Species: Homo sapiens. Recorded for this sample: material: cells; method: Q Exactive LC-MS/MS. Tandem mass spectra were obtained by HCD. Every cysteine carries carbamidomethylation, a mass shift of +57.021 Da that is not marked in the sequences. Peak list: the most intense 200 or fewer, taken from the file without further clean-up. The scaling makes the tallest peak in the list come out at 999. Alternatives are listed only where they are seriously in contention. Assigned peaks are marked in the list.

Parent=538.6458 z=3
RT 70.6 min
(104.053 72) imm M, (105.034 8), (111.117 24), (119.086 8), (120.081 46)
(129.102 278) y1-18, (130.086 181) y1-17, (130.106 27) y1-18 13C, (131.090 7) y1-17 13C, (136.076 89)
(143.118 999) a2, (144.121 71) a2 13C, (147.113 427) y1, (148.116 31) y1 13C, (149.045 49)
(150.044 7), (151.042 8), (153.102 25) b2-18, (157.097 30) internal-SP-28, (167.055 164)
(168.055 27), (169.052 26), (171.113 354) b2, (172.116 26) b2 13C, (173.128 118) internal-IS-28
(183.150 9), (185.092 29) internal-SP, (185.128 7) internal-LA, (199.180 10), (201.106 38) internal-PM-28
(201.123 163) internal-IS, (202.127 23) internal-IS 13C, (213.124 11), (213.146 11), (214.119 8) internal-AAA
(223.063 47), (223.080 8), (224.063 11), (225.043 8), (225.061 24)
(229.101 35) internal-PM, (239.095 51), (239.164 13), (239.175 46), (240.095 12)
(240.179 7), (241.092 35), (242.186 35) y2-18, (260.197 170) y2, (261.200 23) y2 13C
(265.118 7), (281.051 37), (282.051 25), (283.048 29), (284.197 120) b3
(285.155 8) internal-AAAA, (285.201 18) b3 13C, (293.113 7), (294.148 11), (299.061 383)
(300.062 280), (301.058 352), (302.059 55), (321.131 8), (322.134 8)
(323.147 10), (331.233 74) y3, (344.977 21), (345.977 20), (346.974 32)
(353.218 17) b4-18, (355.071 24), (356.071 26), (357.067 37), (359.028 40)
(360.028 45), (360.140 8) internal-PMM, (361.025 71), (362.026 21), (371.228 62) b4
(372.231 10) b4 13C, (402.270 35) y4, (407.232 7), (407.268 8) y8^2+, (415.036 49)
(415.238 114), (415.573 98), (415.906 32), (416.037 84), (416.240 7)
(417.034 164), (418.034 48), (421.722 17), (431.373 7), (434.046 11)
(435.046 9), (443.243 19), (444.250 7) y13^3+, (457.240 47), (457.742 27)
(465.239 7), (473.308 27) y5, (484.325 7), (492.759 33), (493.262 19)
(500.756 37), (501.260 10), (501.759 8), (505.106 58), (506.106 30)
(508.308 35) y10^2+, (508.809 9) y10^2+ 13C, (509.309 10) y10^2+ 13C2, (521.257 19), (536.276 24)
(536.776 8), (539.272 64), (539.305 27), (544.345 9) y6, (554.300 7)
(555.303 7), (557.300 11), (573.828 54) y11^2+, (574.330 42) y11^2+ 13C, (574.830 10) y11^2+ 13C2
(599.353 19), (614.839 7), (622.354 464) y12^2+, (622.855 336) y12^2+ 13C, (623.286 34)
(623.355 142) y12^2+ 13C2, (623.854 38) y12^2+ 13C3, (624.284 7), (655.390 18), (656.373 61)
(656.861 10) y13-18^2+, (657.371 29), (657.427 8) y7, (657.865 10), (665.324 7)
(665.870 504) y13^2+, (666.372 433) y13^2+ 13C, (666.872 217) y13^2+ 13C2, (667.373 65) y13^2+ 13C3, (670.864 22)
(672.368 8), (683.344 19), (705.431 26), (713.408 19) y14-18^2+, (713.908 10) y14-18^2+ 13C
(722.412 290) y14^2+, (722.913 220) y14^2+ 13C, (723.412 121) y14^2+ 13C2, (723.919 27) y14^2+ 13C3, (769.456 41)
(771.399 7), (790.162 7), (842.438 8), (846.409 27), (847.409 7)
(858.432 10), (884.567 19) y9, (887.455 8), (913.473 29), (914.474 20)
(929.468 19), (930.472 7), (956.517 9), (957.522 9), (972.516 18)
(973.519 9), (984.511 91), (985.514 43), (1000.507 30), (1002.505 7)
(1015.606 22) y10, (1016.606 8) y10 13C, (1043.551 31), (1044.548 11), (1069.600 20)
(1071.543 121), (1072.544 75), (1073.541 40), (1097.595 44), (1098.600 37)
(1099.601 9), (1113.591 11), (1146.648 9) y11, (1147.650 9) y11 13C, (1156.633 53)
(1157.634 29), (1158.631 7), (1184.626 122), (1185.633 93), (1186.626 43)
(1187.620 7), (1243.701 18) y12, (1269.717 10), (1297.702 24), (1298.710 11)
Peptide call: GLISPMMARLAAAALK
Reliability: almost certain, 99%
Alternative assignments: none
PTMs: none
Backbone bonds with an ion: 14 of 15
Neutral mass: 1612.916 Da
Order not shown by the fragments: G1-L2